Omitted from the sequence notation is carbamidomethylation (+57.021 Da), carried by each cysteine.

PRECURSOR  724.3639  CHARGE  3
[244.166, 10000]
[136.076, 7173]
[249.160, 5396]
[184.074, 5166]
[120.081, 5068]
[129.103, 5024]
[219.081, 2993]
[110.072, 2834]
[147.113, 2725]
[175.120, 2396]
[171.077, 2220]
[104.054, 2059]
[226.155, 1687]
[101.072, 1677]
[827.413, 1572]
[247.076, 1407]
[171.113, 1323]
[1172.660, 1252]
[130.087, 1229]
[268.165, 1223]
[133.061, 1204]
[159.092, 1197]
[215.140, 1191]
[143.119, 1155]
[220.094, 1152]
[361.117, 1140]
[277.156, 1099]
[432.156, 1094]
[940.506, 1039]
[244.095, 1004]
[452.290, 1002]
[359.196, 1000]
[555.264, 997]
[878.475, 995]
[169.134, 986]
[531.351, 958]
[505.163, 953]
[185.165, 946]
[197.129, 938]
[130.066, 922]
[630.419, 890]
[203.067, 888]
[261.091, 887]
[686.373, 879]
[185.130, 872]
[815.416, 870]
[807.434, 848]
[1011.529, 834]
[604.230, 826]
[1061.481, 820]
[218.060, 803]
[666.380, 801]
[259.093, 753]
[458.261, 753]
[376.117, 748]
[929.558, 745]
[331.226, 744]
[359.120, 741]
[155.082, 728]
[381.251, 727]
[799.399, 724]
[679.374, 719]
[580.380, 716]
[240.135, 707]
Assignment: DMNAKPGLLAVDMEEVVDPK
Reliability: 0.99
Could also be: none close
Elemental formula: C93H155N23O32S2
Theoretical neutral mass: 2170.0650 Da
Error: +2.2 ppm
Explained intensity: 40%
Backbone bonds with an ion: 13 of 19
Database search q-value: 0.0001
Protein match: Cytosolic neutral trehalase (treB, O42783)
Assigned peaks:
  104.054 immonium M
  129.103 y1-H2O+
  130.087 y1-NH3+
  147.113 y1+
  219.081 a2+
  226.155 y2-H2O+
  244.166 y2+
  247.076 b2+
  268.165 int. PGL
  359.196 y3+
  361.117 b3+
  376.117 int. DME
  381.251 int. PGLL
  432.156 b4+
  452.290 int. PGLLA
  458.261 y4+
  505.163 int. DMEE
  686.373 y6+
  815.416 y7+
  827.413 b8+
  940.506 b9+
  1011.529 b10+
  1061.481 y9+

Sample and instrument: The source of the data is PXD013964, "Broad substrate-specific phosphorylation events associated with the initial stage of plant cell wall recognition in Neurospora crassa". Source species: Neurospora crassa. The digesting enzyme was trypsin. MS used: Q Exactive.